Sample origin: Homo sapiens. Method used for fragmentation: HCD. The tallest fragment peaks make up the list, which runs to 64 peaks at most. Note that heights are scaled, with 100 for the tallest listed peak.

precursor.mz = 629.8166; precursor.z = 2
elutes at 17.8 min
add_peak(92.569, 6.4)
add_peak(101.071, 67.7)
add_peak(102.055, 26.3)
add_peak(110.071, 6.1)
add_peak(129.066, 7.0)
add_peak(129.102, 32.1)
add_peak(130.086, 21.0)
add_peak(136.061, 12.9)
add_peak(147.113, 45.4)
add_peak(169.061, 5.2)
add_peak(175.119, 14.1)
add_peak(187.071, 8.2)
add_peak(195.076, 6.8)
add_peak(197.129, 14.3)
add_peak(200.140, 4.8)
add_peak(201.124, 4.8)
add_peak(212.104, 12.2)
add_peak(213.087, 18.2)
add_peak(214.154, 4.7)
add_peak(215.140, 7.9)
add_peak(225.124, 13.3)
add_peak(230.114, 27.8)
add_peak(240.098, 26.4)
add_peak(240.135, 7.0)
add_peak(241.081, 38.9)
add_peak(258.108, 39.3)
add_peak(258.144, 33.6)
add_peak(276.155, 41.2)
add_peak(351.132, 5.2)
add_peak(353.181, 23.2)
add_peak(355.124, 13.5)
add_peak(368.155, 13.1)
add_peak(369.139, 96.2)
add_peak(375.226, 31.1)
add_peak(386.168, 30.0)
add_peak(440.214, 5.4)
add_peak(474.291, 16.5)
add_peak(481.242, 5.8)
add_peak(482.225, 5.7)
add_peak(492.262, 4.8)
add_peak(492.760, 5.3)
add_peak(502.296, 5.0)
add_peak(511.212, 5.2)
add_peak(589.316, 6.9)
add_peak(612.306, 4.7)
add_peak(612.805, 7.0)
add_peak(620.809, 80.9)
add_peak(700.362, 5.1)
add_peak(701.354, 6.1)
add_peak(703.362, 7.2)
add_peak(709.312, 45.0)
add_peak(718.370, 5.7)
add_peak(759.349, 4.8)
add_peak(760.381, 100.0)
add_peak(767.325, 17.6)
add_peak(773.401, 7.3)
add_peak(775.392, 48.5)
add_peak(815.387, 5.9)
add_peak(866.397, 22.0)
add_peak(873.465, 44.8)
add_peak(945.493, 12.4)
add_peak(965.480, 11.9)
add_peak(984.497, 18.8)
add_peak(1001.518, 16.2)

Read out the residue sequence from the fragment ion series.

The precursor appears at m/z 629.8166 with charge 2+; its neutral mass is 1257.619 Da.

The y-ion series, read from the C-terminus, with a start of 19.018 (water plus a proton):
y1 147.113: +128.095 = K
y2 276.155: +129.042 = E
y3 375.226: +99.071 = V
y4 474.291: +99.065 = V
y5 589.316: +115.025 = D
y6 703.362: +114.046 = N
y7 760.381: +57.019 = G
y8 873.465: +113.084 = L/I
y9 1001.518: +128.053 = Q
Taking the last y ion from MH+ leaves 257.11 = possibly A + W, or E + Q

We read the b series from the N-terminus, starting from a proton (1.007):
b2 258.108: +257.101 = possibly A + W, or C(+57.02) + P, or E + Q
b3 386.168: +128.060 = Q

Sequence with mass gaps: <257.101>QLGNDVVEK. Leu and Ile weigh the same, so both are written L.

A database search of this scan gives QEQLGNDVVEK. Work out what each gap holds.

Gap 257.101 -> QE (257.101)
Total: 1257.620 Da calculated, 1257.619 Da from the precursor.

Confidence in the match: very high
Peak assignments: y1 (147.113), y2 (276.155), y3 (375.226), y4 (474.291), y5 (589.316), y6 (703.362), y7 (760.381), y8 (873.465), y9 (1001.518), b2 (258.108), b3 (386.168), y1-18 (129.102), y1-17 (130.086), y2-18 (258.144), y9-17 (984.497), y9-18(2+) (492.262), b2-18 (240.098), b2-17 (241.081), b3-18 (368.155), b3-17 (369.139), b4-18 (481.242), b4-17 (482.225), b7-18 (767.325), b8-18 (866.397), a1 (101.071), a2 (230.114), precursor-18(2+) (620.809), Imm-E (102.055), y9-18(2+) 13C (492.760)
Apparently also in the isolation window: EGEGLGSEGQGIK (2+), giving b2 (187.071), y5 (502.296), y7 (718.370), y8 (775.392), y10 (945.493)